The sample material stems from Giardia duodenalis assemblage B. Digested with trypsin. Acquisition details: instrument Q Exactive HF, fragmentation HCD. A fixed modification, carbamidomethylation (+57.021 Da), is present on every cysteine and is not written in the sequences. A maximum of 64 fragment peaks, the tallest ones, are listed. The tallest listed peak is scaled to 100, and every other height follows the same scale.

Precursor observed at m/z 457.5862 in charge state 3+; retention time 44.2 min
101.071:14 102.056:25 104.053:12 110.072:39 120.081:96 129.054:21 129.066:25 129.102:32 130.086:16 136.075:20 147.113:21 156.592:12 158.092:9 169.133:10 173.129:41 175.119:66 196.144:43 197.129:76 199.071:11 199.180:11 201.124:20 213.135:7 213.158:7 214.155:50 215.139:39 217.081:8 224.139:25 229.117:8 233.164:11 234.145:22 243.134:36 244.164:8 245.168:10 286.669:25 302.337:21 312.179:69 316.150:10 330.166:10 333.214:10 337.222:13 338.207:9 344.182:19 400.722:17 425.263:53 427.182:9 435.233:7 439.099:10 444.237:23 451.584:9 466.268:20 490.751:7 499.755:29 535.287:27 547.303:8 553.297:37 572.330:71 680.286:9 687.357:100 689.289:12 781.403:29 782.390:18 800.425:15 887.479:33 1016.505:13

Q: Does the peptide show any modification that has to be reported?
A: The answer is no.

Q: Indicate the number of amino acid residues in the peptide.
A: It contains 11 residues.

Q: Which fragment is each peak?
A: a1 = 101.07, imm. E = 102.06, imm. H = 110.07, imm. F = 120.08, y2^2 = 156.59, y1-17 = 158.09, internal-SL-28 = 173.13, y1 = 175.12, internal-ES-18 = 199.07, internal-SL = 201.12, y3^2 = 213.14, a2 = 214.16, internal-LE-28 = 215.14, internal-ES = 217.08, b2-18 = 224.14, internal-LD = 229.12, internal-LE = 243.13, y4^2 = 286.67, y2 = 312.18, internal-SLD = 316.15, internal-LES = 330.17, b3-18 = 337.22, b3-17 = 338.21, y5^2 = 344.18, y6^2 = 400.72, y3 = 425.26, y7-18^2 = 435.23, y7^2 = 444.24, parent-18^3 = 451.58, b4-18 = 466.27, y8-18^2 = 499.76, b5-18 = 553.30, y4 = 572.33, y5 = 687.36, b7-18 = 781.40, b7-17 = 782.39, y7 = 887.48, y8 = 1016.51

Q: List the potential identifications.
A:
#1 QILESLDFLHR (firm)

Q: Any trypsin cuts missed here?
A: It has none.

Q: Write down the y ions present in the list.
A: y1, y2, y3, y4, y5, y6, y7 and y8.

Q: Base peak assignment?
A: Peak m/z 687.357 -> y5: the last 5 residues (DFLHR), charge 1+.